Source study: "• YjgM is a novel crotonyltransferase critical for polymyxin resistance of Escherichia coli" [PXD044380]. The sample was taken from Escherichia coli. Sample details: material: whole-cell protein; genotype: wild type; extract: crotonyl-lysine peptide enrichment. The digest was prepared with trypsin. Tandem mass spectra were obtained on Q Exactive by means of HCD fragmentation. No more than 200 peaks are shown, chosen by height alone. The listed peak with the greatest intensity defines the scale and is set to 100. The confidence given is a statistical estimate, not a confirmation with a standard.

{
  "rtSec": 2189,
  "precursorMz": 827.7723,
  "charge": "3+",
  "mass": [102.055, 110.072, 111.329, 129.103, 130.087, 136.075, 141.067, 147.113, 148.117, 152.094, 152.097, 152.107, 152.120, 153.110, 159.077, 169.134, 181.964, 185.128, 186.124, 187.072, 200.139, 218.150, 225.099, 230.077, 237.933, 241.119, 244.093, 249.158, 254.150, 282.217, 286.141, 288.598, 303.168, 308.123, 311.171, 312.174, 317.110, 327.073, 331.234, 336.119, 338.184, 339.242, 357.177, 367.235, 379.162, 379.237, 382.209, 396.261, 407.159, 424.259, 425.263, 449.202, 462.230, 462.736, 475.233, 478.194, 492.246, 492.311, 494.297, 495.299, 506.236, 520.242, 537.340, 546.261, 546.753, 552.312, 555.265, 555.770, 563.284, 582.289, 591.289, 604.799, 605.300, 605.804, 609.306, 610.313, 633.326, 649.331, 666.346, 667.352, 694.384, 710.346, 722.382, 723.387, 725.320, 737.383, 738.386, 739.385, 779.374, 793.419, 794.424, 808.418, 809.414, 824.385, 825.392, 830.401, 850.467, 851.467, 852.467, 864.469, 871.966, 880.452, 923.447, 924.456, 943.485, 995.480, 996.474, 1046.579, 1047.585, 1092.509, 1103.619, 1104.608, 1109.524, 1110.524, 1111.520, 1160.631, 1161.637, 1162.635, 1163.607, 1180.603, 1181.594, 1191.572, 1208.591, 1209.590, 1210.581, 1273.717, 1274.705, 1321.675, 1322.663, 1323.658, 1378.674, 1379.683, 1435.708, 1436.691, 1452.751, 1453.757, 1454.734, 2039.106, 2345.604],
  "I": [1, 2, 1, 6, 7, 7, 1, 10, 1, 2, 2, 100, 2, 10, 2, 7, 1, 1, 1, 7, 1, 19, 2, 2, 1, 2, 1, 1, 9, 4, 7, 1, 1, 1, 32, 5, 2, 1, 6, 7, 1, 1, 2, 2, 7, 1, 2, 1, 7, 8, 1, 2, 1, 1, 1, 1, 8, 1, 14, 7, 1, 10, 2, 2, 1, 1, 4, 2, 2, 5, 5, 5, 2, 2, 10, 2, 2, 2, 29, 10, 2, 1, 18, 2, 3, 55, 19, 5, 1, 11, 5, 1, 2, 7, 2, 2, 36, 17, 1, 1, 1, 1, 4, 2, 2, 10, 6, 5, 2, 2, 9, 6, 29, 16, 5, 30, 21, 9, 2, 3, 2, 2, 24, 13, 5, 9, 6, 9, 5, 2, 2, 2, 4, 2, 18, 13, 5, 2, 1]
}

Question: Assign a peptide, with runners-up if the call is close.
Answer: GEVVSHIASDNVLGGK(+68.03)IAGDYIAK
Conf.: 0.99

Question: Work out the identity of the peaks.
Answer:
* 147.11 = y1
* 218.15 = y2
* 331.23 = y3
* 494.30 = y4
* 666.35 = y6
* 737.38 = y7
* 850.47 = y8
* 1046.58 = y9
* 1103.62 = y10
* 552.31 = y10²⁺
* 1160.63 = y11
* 1273.72 = y12
* 187.07 = b2
* 286.14 = b3
* 722.38 = b7
* 793.42 = b8
* 880.45 = b9
* 995.48 = b10
* 1109.52 = b11
* 555.27 = b11²⁺
* 1208.59 = b12
* 604.80 = b12²⁺
* 1321.68 = b13
* 1435.71 = b15
* 129.10 = y1-H2O
* 130.09 = y1-NH3
* 200.14 = y2-H2O
* 591.29 = b6-H2O
* 546.26 = b11-H2O²⁺
* 546.75 = b11-NH3²⁺
* 1191.57 = b12-NH3
* 159.08 = a2
* 694.38 = a7
* 1180.60 = a12
* 185.13 = internal IA
* 225.10 = internal SH
* 230.08 = internal DN
* 244.09 = internal AGD
* 254.15 = internal GK(+68.03)
* 311.17 = internal GGK(+68.03)
* 317.11 = internal SDN
* 336.12 = internal GDY
* 338.18 = internal SHI
* 357.18 = internal IAGD
* 367.24 = internal GK(+68.03)I
* 407.16 = internal AGDY
* 424.26 = internal LGGK(+68.03)
* 449.20 = internal GDYI
* 102.06 = imm(E)
* 110.07 = imm(H)
* 136.08 = imm(Y)
* 148.12 = y1 isotope
* 312.17 = internal GGK(+68.03) isotope
* 425.26 = internal LGGK(+68.03) isotope
* 495.30 = y4 isotope
* 555.77 = b11²⁺ isotope
* 605.30 = b12²⁺ isotope
* 605.80 = b12²⁺ 2nd isotope
* 667.35 = y6 isotope
* 723.39 = b7 isotope
* 738.39 = y7 isotope
* 739.39 = y7 2nd isotope
* 794.42 = b8 isotope
* 851.47 = y8 isotope
* 852.47 = y8 2nd isotope
* 1047.59 = y9 isotope
* 1110.52 = b11 isotope
* 1111.52 = b11 2nd isotope
* 1161.64 = y11 isotope
* 1162.64 = y11 2nd isotope
* 1209.59 = b12 isotope

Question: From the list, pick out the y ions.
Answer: y1, y2, y3, y4, y6, y7, y8, y9, y10, y11 and y12.

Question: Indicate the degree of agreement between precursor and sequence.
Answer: Referenced to the computed m/z of 827.7710, the error is +1.6 ppm.

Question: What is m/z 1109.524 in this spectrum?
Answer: m/z 1109.524 represents b11, namely the first 11 residues (GEVVSHIASDN), charge 1+.

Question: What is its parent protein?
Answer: Ribose import binding protein RbsB (rbsB, P02925), residues 120 to 143.